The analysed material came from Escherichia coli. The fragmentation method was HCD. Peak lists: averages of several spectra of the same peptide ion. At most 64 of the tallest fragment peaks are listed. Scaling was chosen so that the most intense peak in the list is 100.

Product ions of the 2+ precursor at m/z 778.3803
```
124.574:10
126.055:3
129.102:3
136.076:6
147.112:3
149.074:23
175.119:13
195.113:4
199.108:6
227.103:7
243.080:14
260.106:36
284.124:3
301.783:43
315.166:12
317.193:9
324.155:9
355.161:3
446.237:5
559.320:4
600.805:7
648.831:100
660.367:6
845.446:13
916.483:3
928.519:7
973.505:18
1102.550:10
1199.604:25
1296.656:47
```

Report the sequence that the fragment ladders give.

With m/z 778.3803 and charge 2+, the precursor has a neutral mass of 1554.746 Da.

y series, read from the C-terminus, starting from water plus a proton (19.018):
y1 175.119: +156.101 = R
y3 317.193: +142.074 = tentatively A + A
y4 446.237: +129.044 = E
y5 559.320: +113.083 = L/I
y6 660.367: +101.047 = T
y8 845.446: +185.079 = possibly A + N, or G + Q (order not shown)
y9 916.483: +71.037 = A
y10 973.505: +57.022 = G
y11 1102.550: +129.045 = E
y12 1199.604: +97.054 = P
y13 1296.656: +97.052 = P
Step from the last y ion to MH+: 259.10 = possibly C + R, or M + Q (order not shown)

Putting the steps together: {259.10}PPEGA{185.079}TLE{142.074}R. This is not a full sequence. I and L are not distinguished.

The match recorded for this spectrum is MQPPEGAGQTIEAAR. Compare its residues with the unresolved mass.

259.10 Da is MQ, whose residues add up to 259.099.
185.079 Da is GQ, whose residues add up to 185.080.
142.074 Da is AA, whose residues add up to 142.074.
Calculated mass 1554.746 Da; observed 1554.746 Da.

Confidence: almost certain, 99%
Matched peaks: 175.12 [y1], 317.19 [y3], 446.24 [y4], 559.32 [y5], 660.37 [y6], 845.45 [y8], 916.48 [y9], 973.51 [y10], 1102.55 [y11], 1199.60 [y12], 1296.66 [y13], 648.83 [y13^2], 260.11 [b2], 243.08 [b2-NH3], 195.11 [int. PP], 199.11 [int. PE-CO], 227.10 [int. PE], 284.12 [int. PEG], 324.16 [int. PPE], 355.16 [int. PEGA]